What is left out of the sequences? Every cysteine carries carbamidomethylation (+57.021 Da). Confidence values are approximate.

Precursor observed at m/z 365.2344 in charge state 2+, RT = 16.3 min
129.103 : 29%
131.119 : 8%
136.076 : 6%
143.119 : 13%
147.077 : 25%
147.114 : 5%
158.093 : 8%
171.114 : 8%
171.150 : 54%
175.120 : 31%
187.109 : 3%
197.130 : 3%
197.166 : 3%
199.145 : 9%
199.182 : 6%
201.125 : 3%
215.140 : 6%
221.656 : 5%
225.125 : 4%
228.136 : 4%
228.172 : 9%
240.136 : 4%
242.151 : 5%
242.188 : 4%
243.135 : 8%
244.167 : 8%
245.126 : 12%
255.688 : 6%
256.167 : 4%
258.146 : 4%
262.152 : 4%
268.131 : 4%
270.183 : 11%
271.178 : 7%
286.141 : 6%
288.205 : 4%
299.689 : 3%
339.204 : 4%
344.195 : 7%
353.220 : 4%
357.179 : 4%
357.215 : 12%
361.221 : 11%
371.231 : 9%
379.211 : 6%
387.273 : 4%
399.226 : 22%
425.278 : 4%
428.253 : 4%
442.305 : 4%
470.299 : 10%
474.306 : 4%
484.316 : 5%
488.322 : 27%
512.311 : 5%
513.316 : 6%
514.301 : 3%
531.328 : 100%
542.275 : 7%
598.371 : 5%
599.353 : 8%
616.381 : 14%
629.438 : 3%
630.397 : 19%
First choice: VVGIVSR (confidence 0.99)
PTMs: none | Formula: C32H60N10O9 | Theoretical neutral mass: 728.4545 Da | Precursor mass error: -0.3 ppm | Matched intensity: 51% | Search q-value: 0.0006 | Protein match: CBS domain-containing protein (KsCSTR_14440, Q1Q1B0) | Position in protein: 131-137 | Organism: Kuenenia stuttgartiensis | Observed mass: 728.454 Da
Peak assignments: int(GI-CO) = 143.119, y1-NH3 = 158.093, int(GI) = 171.114, a2 = 171.150, y1 = 175.120, int(VS) = 187.109, b2 = 199.145, a3 = 228.172, y2-NH3 = 245.126, b3 = 256.167, y2 = 262.152, int(VGI) = 270.183, y3-NH3 = 344.195, int(GIVS) = 357.215, y3 = 361.221, y4 = 474.306, y5-H2O = 513.316, y5-NH3 = 514.301, y5 = 531.328, y6 = 630.397

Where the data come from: Origin (species): Candidatus Kuenenia stuttgartensis. Enzymatic digestion was performed using trypsin. Precursors were fragmented using HCD; instrument: Orbitrap Fusion.